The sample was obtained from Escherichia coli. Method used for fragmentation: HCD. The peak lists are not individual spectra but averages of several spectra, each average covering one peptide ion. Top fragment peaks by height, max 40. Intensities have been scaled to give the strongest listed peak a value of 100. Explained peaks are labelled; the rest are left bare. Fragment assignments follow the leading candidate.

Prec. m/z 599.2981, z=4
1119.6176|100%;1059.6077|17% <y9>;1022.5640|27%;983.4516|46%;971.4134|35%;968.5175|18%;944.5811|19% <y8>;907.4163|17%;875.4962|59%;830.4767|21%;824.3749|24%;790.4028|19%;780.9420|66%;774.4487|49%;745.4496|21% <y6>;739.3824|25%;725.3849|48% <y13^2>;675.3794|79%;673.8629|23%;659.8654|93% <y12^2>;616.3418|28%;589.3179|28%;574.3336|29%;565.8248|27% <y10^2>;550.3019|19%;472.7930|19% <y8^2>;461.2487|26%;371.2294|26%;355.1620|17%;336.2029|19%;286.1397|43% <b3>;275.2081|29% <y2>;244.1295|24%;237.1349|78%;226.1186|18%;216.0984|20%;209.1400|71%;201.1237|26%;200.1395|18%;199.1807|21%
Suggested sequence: IGDISTS[Formyl]NEMSTADAKEDLIKK 30% or IGDIS[Formyl]TSNEMSTADAKEDLIKK 30% or IGDISTSNEMS[Formyl]TADAKEDLIKK 15% or IGDIST[Formyl]SNEMSTADAKEDLIKK 10%
These differ only in where the modification sits.